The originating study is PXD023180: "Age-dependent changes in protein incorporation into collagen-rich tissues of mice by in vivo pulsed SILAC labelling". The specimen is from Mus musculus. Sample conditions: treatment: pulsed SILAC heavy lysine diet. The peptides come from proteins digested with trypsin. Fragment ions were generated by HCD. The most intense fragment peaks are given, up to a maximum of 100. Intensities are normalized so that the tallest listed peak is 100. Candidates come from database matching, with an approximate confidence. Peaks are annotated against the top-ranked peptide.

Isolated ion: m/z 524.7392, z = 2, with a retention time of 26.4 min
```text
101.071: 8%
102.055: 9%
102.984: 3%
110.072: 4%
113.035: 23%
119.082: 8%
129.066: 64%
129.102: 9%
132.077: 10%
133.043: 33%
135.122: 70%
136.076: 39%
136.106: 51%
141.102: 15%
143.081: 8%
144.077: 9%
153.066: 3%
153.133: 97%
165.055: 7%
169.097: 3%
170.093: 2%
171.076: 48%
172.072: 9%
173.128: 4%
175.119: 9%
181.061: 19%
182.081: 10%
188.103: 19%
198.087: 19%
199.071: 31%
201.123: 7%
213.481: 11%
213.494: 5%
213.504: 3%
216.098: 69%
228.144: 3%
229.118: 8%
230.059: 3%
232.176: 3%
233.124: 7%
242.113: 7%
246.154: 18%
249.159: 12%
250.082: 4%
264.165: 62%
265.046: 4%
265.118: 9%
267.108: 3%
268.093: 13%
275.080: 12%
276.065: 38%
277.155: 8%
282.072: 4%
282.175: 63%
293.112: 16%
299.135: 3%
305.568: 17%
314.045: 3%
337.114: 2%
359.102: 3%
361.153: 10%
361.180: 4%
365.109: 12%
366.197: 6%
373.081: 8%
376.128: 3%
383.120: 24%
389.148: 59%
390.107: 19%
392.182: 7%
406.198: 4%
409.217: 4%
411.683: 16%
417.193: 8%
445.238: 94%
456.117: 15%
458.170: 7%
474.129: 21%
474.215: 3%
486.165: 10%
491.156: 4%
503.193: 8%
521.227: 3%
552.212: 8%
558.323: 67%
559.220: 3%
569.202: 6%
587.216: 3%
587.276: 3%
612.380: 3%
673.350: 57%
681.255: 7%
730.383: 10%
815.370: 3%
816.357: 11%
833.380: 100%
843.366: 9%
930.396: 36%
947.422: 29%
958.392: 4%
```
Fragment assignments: 153.133 is y1, 282.175 is y2, 445.238 is y3, 558.323 is y4, 673.350 is y5, 833.380 is y6, 417.193 is y6++, 947.422 is y7, 474.215 is y7++, 216.098 is b2, 376.128 is b3, 491.156 is b4, 135.122 is y1-H2O, 136.106 is y1-NH3, 264.165 is y2-H2O, 815.370 is y6-H2O, 816.357 is y6-NH3, 930.396 is y7-NH3, 198.087 is b2-H2O, 199.071 is b2-NH3, 359.102 is b3-NH3, 474.129 is b4-NH3, 587.216 is b5-NH3, 188.103 is a2, 201.123 is internal-DL-CO, 229.118 is internal-DL, 249.159 is internal-LY-CO, 265.118 is internal-YE-CO, 275.080 is internal-NC[+57.0215], 276.065 is internal-C[+57.0215]D, 277.155 is internal-LY, 293.112 is internal-YE, 389.148 is internal-C[+57.0215]DL, 390.107 is internal-NC[+57.0215]D, 392.182 is internal-DLY, 406.198 is internal-LYE, 503.193 is internal-NC[+57.0215]DL, 521.227 is internal-DLYE, 552.212 is internal-C[+57.0215]DLY, 102.055 is imm(E), 133.043 is imm(C(cam)), 136.076 is imm(Y)
Top hit: TNC[+57.0215]DLYEK[+6.0201] (0.99)
Mods: carbamidomethylation on C3 and a heavy SILAC label on K8
Chemical formula: C37[13C]6H67N11O17S
Theoretical neutral mass: 1047.4638 Da
Explained intensity: 69%
Bonds covered: 7 of 7
Precursor neutral mass: 1047.464 Da